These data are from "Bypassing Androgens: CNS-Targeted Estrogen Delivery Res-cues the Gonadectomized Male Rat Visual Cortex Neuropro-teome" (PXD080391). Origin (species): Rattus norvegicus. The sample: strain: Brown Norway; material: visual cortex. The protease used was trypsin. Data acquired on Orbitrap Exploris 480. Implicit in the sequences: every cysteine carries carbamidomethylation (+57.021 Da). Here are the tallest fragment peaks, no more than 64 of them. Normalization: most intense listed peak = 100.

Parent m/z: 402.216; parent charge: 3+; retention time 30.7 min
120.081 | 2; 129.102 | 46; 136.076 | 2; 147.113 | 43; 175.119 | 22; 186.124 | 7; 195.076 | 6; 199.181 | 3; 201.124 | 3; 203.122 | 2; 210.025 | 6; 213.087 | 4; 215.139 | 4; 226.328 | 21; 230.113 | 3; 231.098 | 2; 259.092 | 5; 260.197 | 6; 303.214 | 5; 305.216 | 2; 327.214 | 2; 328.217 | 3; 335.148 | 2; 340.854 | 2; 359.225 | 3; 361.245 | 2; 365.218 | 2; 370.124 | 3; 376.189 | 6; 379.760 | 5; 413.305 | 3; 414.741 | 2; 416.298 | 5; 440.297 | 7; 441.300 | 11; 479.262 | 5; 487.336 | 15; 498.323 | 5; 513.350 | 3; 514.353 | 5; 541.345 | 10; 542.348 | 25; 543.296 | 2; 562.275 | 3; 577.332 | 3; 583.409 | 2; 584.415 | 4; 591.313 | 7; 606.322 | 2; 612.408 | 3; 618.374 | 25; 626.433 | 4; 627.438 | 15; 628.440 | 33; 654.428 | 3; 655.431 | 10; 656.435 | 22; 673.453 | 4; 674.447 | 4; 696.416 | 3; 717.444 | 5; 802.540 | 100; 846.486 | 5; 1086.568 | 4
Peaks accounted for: 175.119 -> y1, 213.087 -> b2-NH3, 230.113 -> b2, 303.214 -> y2, 359.225 -> y6++, 414.741 -> y7-H2O++, 416.298 -> y3, 479.262 -> y8-H2O++, 487.336 -> y4, 543.296 -> y9-H2O++, 618.374 -> y5, 717.444 -> y6, 846.486 -> y7, 1086.568 -> y9-NH3
Top hit: TQEEVMALKR (0.99)
Modifications: none; Calculated monoisotopic mass: 1203.6282 Da; Intensity explained: 18%; Backbone bonds with an ion: 8 of 9; Protein's organism: Rattus norvegicus; Observed mass: 1203.626 Da; Stretches of unproven order: T1-Q2